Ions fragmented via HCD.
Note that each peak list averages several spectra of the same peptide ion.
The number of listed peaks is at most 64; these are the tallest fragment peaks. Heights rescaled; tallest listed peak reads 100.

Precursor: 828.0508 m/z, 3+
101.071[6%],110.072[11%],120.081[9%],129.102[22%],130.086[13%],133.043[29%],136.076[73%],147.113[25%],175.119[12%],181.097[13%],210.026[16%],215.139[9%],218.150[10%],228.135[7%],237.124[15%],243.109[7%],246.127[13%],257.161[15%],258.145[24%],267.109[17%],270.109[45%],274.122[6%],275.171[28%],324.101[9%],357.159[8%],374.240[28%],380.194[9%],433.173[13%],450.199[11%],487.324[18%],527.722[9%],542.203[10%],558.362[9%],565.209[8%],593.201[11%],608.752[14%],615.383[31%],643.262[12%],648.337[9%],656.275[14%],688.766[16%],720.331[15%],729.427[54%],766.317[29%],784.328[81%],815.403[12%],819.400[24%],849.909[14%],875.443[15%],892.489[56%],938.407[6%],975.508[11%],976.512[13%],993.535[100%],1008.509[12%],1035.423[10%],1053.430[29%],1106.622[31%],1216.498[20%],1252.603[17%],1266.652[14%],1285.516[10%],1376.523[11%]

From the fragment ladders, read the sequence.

The precursor, m/z 828.0508 with charge state 3+, has neutral mass 2481.131 Da.

Here is the y series, read from the C-terminus and starting from water plus a proton (19.018):
y1 147.113: +128.095 = K
y2 275.171: +128.058 = Q
y3 374.240: +99.069 = V
y4 487.324: +113.084 = L/I
y5 558.362: +71.038 = A
y6 615.383: +57.021 = G
y7 729.427: +114.044 = N
y8 892.489: +163.062 = Y
y9 993.535: +101.046 = T
y10 1106.622: +113.087 = L/I
y(n) 1266.652: +160.030 = maybe C + G; order not shown
End of the y ladder to MH+: 1215.49 = an unassigned stretch

b ions in order from the N-terminus, measured from a proton (1.007):
b(n) 380.194: +379.187 = an unassigned stretch
b(n) 656.275: +276.081 = maybe E + M(+15.99); order not shown
b(n) 784.328: +128.053 = Q
b(n) 938.407: +154.079 = maybe G + P; order not shown
b(n) 1053.430: +115.023 = D
b(n) 1216.498: +163.068 = Y
b(n) 1376.523: +160.025 = maybe C + G; order not shown

So far the sequence reads <379.187><276.081>Q<154.079>DY<160.025>LTYNGALVQK, with masses in place of the unread parts. Any L could be I.

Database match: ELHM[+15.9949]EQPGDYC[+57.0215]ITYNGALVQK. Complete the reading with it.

ELH weighs 379.186, for the gap of 379.187.
M[+15.9949]E weighs 276.078, for the gap of 276.081.
PG weighs 154.074, for the gap of 154.079.
C[+57.0215] weighs 160.031, for the gap of 160.025.
The whole peptide comes to 2481.130 Da, against 2481.131 measured.

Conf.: very high
What each peak is:
101.071	immonium Q
110.072	immonium H
129.102	y1-H2O
130.086	y1-NH3
133.043	immonium C(cam)
136.076	immonium Y
147.113	y1
215.139	a2
228.135	int. VQ
243.109	int. NGA
246.127	int. C[+57.0215]I-CO
257.161	y2-H2O
258.145	y2-NH3
270.109	int. PGD
274.122	int. C[+57.0215]I
275.171	y2
324.101	int. YC[+57.0215]
374.240	y3
380.194	b3
433.173	int. PGDY
487.324	y4
542.203	int. HM[+15.9949]EQ
558.362	y5
593.201	int. PGDYC[+57.0215]
608.752	b10++
615.383	y6
656.275	b5
688.766	b11++
720.331	b6-CH4SO
729.427	y7
766.317	b6-H2O
784.328	b6
849.909	y15++
892.489	y8
938.407	b8
976.512	y9-NH3
993.535	y9
1035.423	b9-H2O
1053.430	b9
1106.622	y10
1216.498	b10
1266.652	y11
1376.523	b11